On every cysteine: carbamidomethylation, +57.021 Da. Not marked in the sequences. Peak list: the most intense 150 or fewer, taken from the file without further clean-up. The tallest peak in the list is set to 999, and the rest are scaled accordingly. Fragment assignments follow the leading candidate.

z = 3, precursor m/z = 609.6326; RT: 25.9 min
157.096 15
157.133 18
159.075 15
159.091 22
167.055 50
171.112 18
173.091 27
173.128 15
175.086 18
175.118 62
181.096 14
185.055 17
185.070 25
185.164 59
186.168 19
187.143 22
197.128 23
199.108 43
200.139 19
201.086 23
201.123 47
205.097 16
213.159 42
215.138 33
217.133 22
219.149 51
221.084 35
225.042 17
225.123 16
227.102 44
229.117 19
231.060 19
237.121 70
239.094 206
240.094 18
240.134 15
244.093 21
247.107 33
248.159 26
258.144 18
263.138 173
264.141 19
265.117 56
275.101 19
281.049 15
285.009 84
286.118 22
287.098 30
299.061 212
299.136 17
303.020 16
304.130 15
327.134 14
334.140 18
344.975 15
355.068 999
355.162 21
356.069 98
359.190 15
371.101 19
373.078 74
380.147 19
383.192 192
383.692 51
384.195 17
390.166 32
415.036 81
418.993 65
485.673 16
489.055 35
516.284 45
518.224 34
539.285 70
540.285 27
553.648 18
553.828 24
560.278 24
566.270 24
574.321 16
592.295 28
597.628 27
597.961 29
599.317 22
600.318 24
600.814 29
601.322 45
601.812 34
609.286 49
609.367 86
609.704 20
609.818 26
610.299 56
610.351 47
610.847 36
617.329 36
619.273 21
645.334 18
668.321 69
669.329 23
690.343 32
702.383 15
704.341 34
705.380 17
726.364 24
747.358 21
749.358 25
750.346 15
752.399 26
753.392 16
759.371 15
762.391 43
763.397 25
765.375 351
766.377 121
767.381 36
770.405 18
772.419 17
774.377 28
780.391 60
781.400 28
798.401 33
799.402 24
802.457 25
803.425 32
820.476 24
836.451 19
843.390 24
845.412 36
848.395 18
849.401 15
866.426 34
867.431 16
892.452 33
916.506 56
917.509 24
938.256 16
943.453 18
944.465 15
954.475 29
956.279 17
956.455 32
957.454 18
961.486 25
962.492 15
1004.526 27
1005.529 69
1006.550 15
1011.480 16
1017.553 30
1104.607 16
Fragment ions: y2 +TK = 248.16; y4 +YQ = 539.29; y5 +E = 668.32; y6 +P = 765.38; y6^2 = 383.19; y7 +T = 866.43; b6 = 798.40; y3-17 = 359.19; y6-18 = 747.36; y8-18 = 1011.48; y12-17^2 = 759.37; b2-18 = 275.10; b4-18 = 516.28; b5-18 = 617.33; b6-18 = 780.39; b7-18 = 943.45; a2 = 265.12; a6 = 770.41; PEY internal = 390.17; PEYQ internal = 518.22; PEYQT internal = 619.27; y6^2 13C = 383.69; y6^2 13C2 = 384.20; y4 13C = 540.29; y5 13C = 669.33; y6 13C = 766.38; y6 13C2 = 767.38; b6-18 13C = 781.40; b6 13C = 799.40; y7 13C = 867.43
Candidate: EYKLTYYTPEYQTK
Reliability: 90%
Runners-up: -
Modified residues: none
Chemical formula: C86H123N17O27
Precursor mass error: -0.8 ppm
Share of listed intensity explained: 23%
Neutral mass: 1825.876 Da
Order not fixed by the main ion series: E1-Y6, Y11-Q12, T13-K14

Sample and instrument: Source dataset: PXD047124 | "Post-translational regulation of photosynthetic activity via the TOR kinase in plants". Source species: Nicotiana benthamiana. Conditions of this sample: material: leaf; treatment: biotin labelling; time: 30 min; extract: streptavidin enrichment of biotinylated proteins. Digested with trypsin. The instrument was Q Exactive, and the fragmentation method was HCD.